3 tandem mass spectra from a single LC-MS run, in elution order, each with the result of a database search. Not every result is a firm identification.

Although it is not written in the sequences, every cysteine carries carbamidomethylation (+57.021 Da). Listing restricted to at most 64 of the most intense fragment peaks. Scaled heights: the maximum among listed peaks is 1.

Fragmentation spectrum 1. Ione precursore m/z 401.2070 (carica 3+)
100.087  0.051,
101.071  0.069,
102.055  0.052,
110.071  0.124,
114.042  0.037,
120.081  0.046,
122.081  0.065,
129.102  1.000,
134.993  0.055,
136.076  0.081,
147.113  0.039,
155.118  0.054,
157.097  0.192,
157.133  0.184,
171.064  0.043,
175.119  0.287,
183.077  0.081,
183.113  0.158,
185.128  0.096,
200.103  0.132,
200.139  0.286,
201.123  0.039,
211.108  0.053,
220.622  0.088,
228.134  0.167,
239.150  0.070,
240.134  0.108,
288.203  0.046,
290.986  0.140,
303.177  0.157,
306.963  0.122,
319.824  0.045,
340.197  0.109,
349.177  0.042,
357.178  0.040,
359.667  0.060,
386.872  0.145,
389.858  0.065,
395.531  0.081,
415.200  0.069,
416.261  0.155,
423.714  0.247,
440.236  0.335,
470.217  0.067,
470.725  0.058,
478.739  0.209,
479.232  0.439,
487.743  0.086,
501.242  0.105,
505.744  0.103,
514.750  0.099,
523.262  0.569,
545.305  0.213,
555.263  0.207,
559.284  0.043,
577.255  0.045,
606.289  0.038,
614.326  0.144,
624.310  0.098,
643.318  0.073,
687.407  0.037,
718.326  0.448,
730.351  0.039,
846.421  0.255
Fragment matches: 175.119 = y1 +R, 303.177 = y2 +Q, 440.236 = y3 +H, 220.622 = y3²⁺, 555.263 = y4 +D, 718.326 = y5 +Y, 359.667 = y5²⁺, 846.421 = y6 +K, 423.714 = y6²⁺, 487.743 = y7²⁺ +Q, 523.262 = y8²⁺ +A, 349.177 = y8³⁺, 157.097 = b1 +[Carbamyl]-L, 228.134 = b2 +A, 415.200 = y6-NH3²⁺, 478.739 = y7-H2O²⁺, 479.232 = y7-NH3²⁺, 514.750 = y8-NH3²⁺, 129.102 = a1, 200.139 = a2, 395.531 = prec-NH3³⁺, 200.103 = AQ internal, 101.071 = immonium Q, 110.071 = immonium H, 136.076 = immonium Y
Peptide call: [Carbamyl]-LAQKYDHQR
Estimated probability: 0.99

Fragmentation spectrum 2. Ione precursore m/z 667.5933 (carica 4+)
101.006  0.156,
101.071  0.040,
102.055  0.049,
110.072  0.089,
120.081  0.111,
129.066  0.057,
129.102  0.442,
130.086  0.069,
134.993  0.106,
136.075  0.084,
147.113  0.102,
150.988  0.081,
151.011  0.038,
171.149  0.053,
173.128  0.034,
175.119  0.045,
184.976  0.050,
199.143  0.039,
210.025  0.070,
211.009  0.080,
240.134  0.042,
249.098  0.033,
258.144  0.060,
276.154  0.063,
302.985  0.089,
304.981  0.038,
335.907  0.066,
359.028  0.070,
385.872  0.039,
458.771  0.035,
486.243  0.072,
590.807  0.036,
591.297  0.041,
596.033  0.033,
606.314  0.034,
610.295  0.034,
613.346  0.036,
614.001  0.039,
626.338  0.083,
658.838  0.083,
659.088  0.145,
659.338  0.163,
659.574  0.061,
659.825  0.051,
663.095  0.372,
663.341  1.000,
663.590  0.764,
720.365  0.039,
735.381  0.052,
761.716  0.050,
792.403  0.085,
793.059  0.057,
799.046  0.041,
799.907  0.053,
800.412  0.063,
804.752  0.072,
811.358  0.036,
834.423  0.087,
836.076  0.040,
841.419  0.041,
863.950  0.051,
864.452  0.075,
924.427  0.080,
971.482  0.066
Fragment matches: 147.113 = y1 +K, 276.154 = y2 +E, 834.423 = y7, 971.482 = y8 +H, 486.243 = y8²⁺, 735.381 = y12²⁺, 799.907 = y13²⁺ +E, 863.950 = y14²⁺ +K, 614.001 = y15³⁺ +L, 761.716 = y19³⁺, 129.102 = y1-H2O, 130.086 = y1-NH3, 258.144 = y2-H2O, 811.358 = b7-NH3, 924.427 = b8-NH3, 590.807 = b10-H2O²⁺, 591.297 = b10-NH3²⁺, 101.071 = a1, 663.095 = prec-H2O⁴⁺, 663.341 = prec-NH3⁴⁺, 102.055 = immonium E, 110.072 = immonium H, 663.590 = prec-NH3⁴⁺ isotope, 800.412 = y13²⁺ isotope, 864.452 = y14²⁺ isotope
Peptide call: QQKAENELKELEQKHSQLTEEK
Estimated probability: 0.90

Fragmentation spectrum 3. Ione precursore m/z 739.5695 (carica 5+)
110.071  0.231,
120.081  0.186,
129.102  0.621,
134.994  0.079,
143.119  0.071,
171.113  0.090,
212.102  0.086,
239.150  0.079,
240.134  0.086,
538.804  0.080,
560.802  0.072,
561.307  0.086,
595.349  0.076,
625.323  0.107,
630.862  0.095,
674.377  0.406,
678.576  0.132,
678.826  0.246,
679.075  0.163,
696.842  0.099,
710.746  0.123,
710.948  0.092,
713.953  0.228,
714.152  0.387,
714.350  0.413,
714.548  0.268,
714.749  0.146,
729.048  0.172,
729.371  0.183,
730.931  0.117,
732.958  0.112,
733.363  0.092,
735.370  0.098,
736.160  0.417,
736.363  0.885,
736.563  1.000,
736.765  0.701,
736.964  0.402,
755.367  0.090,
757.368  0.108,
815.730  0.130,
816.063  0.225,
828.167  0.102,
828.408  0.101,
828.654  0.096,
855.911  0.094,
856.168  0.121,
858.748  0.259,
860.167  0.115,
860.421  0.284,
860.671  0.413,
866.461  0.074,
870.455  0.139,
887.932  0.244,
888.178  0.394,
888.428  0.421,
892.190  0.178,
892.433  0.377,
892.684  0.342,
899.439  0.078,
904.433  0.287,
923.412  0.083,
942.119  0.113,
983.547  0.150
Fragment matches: 729.371 = y12²⁺, 729.048 = y18³⁺, 815.730 = y20³⁺ +ME, 858.748 = y21³⁺ +E, 904.433 = y22³⁺ +H, 942.119 = y23³⁺ +L, 713.953 = y29⁵⁺, 757.368 = b6, 870.455 = b7 +I, 983.547 = b8 +L, 560.802 = b9²⁺ +H, 625.323 = b10²⁺ +E, 755.367 = b12²⁺ +ME, 129.102 = y1-H2O, 239.150 = b2-H2O, 240.134 = b2-NH3, 120.081 = b2-H2O²⁺, 860.421 = b14-NH3²⁺, 736.160 = prec-NH3⁵⁺, 110.071 = immonium H, 561.307 = b9²⁺ isotope, 714.152 = y29⁵⁺ isotope, 714.350 = y29⁵⁺ 2nd isotope, 714.548 = y29⁵⁺ 3rd isotope, 736.363 = prec-NH3⁵⁺ isotope, 736.563 = prec-NH3⁵⁺ 2nd isotope, 736.765 = prec-NH3⁵⁺ 3rd isotope, 816.063 = y20³⁺ isotope
Peptide call: KQELEEILHEMEARLEEEEDRGQQLQAERK
Estimated probability: 0.60
Other contenders: something unlisted - 0.40

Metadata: Source species: Homo sapiens. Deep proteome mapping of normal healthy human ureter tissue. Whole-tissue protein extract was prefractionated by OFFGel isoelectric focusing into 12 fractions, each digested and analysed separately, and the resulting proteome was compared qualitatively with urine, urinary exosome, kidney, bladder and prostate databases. Recorded for this sample: run type: fraction series; material: ureter tissue; clinical group: healthy; extract: whole tissue protein extract, OFFGel isoelectric focusing prefractionation, tryptic digest; method: Q Exactive, 120 min reversed-phase gradient, DDA; fraction: OFFGel fraction 9. Digestion was done with trypsin. Precursor fragmentation: HCD.